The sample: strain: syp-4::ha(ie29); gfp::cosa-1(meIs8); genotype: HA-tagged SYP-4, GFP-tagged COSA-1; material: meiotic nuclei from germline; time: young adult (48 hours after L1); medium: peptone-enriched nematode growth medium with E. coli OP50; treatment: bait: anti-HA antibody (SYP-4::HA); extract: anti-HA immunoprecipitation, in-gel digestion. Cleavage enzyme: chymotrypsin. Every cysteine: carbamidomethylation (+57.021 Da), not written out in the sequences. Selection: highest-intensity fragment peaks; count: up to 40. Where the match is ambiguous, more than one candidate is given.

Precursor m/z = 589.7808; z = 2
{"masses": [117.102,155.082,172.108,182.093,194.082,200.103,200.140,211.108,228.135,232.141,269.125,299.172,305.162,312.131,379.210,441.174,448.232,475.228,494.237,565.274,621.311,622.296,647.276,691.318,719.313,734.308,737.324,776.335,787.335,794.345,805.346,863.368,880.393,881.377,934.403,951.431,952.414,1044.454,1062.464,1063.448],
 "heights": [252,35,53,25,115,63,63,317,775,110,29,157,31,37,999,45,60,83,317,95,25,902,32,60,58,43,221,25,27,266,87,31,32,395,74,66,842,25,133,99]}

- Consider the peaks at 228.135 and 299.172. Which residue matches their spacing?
  Here the gap is 71.037, a match for alanine (A) with its residue mass of 71.037.

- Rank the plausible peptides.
  VQASGNGAN(+0.98)GRF
Estimated confidence: confident
Runners-up: none

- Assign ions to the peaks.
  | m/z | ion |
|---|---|
| 172.108 | int(QA-CO) |
| 200.103 | int(QA) |
| 200.140 | a2+ |
| 211.108 | b2-NH3+ |
| 228.135 | b2+ |
| 299.172 | b3+ |
| 305.162 | y2-NH3+ |
| 379.210 | y3+ |
| 494.237 | y4+ |
| 565.274 | y5+ |
| 622.296 | y6+ |
| 719.313 | y7-NH3+ |
| 776.335 | y8-NH3+ |
| 863.368 | y9-NH3+ |
| 880.393 | y9+ |
| 934.403 | y10-NH3+ |
| 951.431 | y10+ |
| 1062.464 | y11-NH3+ |

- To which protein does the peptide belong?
  Histone H1.4 (hil-4, O17536), residues 112 to 123.

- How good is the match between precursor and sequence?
  That is an error of -0.5 ppm, since the calculated m/z is 589.7811.